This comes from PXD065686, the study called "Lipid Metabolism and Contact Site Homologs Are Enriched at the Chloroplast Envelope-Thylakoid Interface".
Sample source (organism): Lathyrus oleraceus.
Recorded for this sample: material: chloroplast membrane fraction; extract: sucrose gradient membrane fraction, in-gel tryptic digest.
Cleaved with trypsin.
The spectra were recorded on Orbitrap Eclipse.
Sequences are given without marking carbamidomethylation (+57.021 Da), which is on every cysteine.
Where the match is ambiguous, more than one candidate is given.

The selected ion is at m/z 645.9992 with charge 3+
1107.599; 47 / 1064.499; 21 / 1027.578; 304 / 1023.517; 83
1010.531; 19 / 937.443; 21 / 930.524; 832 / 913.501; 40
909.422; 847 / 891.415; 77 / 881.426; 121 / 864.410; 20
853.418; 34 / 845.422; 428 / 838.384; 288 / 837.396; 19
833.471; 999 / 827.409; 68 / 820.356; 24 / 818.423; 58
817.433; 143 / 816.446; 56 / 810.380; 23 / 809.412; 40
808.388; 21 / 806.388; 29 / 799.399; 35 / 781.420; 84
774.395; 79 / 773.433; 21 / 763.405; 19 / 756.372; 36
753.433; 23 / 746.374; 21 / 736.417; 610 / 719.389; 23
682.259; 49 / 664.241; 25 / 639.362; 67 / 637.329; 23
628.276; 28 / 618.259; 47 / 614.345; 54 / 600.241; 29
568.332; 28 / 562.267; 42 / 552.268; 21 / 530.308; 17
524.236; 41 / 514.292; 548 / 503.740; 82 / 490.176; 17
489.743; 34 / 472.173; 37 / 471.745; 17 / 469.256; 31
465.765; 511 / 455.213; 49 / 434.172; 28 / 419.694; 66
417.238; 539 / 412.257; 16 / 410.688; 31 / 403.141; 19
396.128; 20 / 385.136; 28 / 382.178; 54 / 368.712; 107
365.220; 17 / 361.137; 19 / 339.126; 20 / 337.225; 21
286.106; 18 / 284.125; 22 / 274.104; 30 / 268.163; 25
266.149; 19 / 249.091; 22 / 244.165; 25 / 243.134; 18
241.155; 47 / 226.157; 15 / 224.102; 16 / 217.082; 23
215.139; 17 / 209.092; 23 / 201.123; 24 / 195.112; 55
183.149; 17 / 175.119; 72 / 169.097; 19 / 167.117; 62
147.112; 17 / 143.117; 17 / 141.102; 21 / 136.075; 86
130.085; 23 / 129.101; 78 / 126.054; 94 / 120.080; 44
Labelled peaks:
175.12	y1
469.26	y3
568.33	y4
639.36	y5
736.42	y6
368.71	y6^2
833.47	y7
417.24	y7^2
930.52	y8
465.77	y8^2
1027.58	y9
514.29	y9^2
838.38	b8
419.69	b8^2
909.42	b9
455.21	b9^2
503.74	b10^2
552.27	b11^2
719.39	y6-17
816.45	y7-17
913.50	y8-17
412.26	b4-64
382.18	b7-18^2
410.69	b8-18^2
845.42	b9-64
891.42	b9-18
799.40	b16-17^2
881.43	a9
141.10	internal AP-28
167.12	internal PP-28
169.10	internal AP
195.11	internal PP
201.12	internal VT
249.09	internal TM(+15.99)
266.15	internal APP
365.22	internal PPAV
396.13	internal TM(+15.99)M(+15.99)
120.08	imm F
Proposed peptide: KVTM(+15.99)M(+15.99)TGGAPPPPAVFFR (prob. 99%)
Mods: oxidation on M4 and oxidation on M5
Bonds covered: 9 of 17
Stretches of unproven order: K1-G8